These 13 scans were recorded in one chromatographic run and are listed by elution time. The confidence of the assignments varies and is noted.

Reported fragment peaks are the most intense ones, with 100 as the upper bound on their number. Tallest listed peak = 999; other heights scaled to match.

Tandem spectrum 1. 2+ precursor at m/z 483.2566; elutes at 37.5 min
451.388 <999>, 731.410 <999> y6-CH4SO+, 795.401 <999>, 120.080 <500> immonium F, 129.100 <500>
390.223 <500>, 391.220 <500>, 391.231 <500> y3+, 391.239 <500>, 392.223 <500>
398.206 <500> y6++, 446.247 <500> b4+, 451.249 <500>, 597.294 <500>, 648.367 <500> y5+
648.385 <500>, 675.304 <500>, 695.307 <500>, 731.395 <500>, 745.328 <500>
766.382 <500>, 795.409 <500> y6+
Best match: AVM(+15.99)KEPFK (0.95)
Protein match: Uncharacterized protein (CHLRE_10g420700v5, A8ICT4) | Observed mass: 964.499 Da

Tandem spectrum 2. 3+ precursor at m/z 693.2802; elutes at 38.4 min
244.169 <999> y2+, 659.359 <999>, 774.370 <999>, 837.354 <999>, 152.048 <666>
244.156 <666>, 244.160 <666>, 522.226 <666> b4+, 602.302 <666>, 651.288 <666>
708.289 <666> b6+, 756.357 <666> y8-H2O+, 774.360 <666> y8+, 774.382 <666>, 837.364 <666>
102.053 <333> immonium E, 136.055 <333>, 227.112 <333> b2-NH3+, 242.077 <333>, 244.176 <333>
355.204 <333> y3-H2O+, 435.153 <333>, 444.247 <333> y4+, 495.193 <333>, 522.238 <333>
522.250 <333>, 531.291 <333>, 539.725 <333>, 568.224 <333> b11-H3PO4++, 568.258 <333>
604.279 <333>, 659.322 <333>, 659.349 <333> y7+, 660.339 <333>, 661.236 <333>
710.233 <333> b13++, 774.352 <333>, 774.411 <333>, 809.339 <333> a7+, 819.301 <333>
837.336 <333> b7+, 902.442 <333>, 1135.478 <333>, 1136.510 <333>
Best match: SRYDEGEGS(+79.97)DGADGASAEPK (0.90)
Protein match: Uncharacterized protein (CHLRE_10g436650v5, A0A2K3DA87) | Observed mass: 2076.819 Da

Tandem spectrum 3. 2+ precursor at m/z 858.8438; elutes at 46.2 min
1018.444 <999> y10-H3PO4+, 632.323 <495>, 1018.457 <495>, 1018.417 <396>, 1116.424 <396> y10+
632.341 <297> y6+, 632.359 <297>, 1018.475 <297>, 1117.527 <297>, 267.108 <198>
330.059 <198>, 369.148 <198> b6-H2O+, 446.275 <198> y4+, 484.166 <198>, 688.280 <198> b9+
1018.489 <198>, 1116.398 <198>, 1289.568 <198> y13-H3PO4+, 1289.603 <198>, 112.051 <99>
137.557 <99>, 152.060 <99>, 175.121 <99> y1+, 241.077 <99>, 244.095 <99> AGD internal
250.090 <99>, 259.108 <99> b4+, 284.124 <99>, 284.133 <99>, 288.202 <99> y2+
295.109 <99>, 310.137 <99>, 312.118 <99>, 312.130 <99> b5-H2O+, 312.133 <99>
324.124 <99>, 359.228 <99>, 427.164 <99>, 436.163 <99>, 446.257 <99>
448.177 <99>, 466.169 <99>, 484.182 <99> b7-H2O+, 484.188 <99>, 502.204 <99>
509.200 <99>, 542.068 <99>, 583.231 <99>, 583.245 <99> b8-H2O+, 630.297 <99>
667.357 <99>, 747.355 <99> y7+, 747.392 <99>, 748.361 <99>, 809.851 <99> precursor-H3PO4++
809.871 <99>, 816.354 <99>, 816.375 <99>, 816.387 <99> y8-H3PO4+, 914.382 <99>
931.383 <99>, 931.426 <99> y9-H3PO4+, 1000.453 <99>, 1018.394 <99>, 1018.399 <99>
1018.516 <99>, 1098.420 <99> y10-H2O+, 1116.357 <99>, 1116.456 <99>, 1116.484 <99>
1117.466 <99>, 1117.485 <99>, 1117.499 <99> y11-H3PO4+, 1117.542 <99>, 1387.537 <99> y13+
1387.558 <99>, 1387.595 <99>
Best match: GSGGAGDVSDS(+79.97)DGESALR (0.98)
Protein match: VTT domain-containing protein (CHLRE_16g690350v5, A0A2K3CU74) | Observed mass: 1715.673 Da

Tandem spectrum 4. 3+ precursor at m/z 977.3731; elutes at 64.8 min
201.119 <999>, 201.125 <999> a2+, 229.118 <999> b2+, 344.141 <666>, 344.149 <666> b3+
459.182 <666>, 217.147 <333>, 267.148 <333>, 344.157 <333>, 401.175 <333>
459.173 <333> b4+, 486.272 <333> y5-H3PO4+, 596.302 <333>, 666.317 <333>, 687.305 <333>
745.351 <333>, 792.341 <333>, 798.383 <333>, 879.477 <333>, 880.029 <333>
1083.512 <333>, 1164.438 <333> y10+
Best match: DLDDLDGM(+15.99)GPGGDFDDDGNNS(+79.97)QGS(+79.97)GKR (0.60)
Observed mass: 2929.097 Da

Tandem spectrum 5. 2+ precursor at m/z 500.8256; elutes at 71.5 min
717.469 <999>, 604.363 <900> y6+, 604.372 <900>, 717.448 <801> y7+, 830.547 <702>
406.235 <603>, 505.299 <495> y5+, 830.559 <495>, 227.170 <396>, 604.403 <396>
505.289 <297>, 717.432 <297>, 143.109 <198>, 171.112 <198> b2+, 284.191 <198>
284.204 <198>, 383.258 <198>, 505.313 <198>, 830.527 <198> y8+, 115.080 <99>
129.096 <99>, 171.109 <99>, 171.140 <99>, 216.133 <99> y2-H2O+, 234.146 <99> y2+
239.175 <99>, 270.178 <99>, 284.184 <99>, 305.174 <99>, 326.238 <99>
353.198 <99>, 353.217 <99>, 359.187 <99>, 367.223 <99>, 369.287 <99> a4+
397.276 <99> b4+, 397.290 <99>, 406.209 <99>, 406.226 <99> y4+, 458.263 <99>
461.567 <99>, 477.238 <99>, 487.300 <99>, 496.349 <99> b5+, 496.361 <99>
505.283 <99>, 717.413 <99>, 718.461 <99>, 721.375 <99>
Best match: GLLLVVTASK (0.99)
Protein match: TPM domain-containing protein (CHLRE_03g182150v5, A8JH60) | Observed mass: 999.637 Da

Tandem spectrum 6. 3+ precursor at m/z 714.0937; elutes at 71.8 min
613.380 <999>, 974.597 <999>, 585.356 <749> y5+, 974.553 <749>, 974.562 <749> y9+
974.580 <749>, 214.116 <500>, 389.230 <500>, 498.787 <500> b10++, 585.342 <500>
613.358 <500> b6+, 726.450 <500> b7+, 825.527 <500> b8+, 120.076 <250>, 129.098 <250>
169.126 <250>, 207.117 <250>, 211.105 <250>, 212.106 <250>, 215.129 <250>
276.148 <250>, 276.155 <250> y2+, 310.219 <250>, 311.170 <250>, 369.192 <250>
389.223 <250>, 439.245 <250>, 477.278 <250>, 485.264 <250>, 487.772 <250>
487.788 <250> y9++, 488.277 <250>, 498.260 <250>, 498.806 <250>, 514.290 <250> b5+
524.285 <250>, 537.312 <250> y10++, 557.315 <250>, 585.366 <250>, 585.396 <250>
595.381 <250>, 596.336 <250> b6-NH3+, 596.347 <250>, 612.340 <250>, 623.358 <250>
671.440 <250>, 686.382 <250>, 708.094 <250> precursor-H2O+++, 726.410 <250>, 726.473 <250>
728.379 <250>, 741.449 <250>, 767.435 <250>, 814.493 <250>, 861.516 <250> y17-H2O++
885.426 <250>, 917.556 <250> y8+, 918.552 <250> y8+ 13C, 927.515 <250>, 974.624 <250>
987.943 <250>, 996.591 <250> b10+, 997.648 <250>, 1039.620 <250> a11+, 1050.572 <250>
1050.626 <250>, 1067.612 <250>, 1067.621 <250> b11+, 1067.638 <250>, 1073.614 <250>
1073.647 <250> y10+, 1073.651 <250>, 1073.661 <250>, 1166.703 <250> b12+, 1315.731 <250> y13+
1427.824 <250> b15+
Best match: KGNTLVLVNGAVGGFKPVIEK (0.99)
Protein match: Uncharacterized protein (CHLRE_10g463350v5, A8I1E4) | Observed mass: 2139.259 Da

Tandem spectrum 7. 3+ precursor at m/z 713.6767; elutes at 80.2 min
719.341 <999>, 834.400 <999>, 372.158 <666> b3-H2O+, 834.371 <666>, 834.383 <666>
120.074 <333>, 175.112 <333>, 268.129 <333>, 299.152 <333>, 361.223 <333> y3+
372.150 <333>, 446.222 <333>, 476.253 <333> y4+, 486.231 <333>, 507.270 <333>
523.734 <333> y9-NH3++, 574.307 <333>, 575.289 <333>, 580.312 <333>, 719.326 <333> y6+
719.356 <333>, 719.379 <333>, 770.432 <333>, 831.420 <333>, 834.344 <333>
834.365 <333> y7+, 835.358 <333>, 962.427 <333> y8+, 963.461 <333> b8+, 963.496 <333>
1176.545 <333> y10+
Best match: ELM(+15.99)PLFTDLTQDDQDSVR (0.90)
Protein match: Phosphatase PP2A regulatory subunit A/Splicing factor 3B subunit 1-like HEAT repeat domain-containing protein (CHLRE_11g477300v5, A0A2K3D8G0) | Observed mass: 2138.008 Da

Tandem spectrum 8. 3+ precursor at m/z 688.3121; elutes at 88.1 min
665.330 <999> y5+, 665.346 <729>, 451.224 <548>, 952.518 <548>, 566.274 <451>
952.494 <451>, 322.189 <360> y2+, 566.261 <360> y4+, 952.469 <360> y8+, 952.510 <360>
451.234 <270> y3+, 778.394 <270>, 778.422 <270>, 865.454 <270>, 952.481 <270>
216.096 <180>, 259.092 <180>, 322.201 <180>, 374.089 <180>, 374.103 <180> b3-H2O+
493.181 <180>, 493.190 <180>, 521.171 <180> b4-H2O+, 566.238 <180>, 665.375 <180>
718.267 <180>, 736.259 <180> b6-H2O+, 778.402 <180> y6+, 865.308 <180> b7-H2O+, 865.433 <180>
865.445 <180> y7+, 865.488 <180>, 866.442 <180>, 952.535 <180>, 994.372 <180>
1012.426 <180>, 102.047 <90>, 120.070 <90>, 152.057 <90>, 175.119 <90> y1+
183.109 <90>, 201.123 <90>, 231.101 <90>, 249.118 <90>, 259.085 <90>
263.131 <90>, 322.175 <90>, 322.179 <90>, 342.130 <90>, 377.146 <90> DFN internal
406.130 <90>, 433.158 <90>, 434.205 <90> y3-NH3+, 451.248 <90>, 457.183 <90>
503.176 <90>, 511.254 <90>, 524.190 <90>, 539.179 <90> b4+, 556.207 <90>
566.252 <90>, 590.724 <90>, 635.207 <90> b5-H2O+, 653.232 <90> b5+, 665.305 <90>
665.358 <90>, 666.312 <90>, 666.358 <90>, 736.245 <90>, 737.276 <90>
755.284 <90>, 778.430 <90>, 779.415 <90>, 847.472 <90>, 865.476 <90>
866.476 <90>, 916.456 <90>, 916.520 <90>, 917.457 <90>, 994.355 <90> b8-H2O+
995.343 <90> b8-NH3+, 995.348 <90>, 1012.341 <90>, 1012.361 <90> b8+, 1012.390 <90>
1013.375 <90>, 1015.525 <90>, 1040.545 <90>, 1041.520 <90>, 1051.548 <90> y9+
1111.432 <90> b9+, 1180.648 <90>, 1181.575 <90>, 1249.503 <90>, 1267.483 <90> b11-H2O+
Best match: EM(+15.99)DFNTEEVSSIVDEFR (0.99)
Protein match: RCK N-terminal domain-containing protein (CHLRE_04g220200v5, A0A2K3DU70) | Observed mass: 2061.914 Da

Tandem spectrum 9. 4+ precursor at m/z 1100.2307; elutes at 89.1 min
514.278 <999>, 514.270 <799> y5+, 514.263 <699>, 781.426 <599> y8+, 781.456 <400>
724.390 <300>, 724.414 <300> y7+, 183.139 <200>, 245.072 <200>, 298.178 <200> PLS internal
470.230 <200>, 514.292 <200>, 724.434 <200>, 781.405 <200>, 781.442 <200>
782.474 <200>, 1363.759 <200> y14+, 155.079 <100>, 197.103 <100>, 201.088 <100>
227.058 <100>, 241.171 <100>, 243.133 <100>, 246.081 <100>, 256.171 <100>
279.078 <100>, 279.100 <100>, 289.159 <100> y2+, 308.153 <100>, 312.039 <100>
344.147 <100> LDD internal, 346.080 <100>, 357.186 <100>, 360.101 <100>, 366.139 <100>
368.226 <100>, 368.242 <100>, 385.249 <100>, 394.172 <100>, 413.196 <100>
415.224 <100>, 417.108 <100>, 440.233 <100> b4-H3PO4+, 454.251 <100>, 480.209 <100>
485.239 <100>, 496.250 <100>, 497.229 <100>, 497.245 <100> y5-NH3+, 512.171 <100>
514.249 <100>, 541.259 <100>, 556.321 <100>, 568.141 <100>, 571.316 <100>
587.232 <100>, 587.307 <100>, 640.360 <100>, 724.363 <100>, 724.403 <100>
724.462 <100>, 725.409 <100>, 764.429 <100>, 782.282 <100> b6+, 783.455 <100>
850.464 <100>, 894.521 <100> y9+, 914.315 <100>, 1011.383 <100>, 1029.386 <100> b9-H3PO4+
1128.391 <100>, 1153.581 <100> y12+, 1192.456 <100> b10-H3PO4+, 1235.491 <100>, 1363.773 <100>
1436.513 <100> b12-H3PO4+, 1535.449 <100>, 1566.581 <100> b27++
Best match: RVS(+79.97)DEDDDDYDEEDDELAELGLDDDAPLSDGLGPIPGANR (0.90)
Protein match: Uncharacterized protein (CHLRE_12g497350v5, A0A2K3D3G3) | Observed mass: 4396.894 Da

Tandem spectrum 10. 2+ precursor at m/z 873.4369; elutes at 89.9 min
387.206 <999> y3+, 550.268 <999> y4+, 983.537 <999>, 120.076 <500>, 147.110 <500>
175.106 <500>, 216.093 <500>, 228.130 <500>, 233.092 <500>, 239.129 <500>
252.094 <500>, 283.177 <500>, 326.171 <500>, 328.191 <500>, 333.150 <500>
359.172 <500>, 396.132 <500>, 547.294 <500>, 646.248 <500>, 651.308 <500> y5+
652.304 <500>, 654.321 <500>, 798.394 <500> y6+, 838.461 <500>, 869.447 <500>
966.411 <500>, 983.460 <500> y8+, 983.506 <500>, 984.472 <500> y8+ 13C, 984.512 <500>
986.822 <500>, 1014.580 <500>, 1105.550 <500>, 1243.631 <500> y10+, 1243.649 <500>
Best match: SSLNTFLNAFTYPDR (0.90)
Protein match: Peptidase M16C associated domain-containing protein (CHLRE_01g020918v5, A0A2K3E651) | Observed mass: 1744.859 Da

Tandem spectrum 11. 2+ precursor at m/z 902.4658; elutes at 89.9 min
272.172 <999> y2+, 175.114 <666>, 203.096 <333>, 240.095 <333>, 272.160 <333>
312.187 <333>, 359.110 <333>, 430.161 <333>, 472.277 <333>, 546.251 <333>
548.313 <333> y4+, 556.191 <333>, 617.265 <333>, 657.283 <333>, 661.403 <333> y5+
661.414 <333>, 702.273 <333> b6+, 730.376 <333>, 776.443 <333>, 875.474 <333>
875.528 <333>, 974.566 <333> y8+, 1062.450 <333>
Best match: (+42.01)-MINDEGQVVDLYIPR (0.90)
Protein match: 40S ribosomal protein S21 (CHLRE_03g203450v5, A8IXG3) | Observed mass: 1802.917 Da

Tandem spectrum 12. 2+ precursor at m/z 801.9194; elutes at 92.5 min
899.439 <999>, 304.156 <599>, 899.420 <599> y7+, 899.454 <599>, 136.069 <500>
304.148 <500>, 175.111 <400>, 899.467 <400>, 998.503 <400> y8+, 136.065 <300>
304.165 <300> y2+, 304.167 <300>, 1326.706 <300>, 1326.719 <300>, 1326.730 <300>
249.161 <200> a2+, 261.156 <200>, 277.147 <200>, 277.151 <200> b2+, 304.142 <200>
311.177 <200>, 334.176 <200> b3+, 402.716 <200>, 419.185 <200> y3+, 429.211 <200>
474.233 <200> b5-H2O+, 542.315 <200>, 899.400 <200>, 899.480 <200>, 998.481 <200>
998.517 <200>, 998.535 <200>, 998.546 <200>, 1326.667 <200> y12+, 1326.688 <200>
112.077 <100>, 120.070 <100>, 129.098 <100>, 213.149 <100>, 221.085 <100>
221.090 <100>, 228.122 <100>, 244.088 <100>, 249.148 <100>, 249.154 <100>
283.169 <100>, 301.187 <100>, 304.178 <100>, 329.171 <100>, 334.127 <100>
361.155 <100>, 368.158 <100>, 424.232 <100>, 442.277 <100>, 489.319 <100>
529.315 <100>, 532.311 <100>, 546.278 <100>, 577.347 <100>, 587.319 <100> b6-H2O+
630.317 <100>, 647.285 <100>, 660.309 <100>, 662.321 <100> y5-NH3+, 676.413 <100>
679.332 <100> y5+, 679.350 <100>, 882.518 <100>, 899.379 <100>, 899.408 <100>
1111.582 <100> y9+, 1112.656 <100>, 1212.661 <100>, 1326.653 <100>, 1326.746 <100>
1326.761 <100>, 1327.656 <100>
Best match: LYGGTLVGYFLDER (0.99)
Observed mass: 1601.824 Da

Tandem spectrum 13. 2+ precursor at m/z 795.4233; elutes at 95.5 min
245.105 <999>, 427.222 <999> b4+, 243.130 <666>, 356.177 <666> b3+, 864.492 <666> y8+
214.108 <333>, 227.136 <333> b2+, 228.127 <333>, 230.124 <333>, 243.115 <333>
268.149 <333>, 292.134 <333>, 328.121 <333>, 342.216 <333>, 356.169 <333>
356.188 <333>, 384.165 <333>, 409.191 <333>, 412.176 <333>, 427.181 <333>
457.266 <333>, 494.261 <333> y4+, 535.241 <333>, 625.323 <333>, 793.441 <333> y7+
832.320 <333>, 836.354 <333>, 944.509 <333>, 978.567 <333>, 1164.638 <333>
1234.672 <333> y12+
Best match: (+42.01)-ALEAGELAVTVEFAK (0.90)
Protein match: C2 domain-containing protein (CHLRE_02g110350v5, A0A2K3E2Y6) | Observed mass: 1588.832 Da

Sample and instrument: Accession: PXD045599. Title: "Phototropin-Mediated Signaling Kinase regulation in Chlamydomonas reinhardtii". Origin (species): Chlamydomonas reinhardtii. Digestion was done with trypsin. The mass spectrometer used for acquisition was TripleTOF 5600.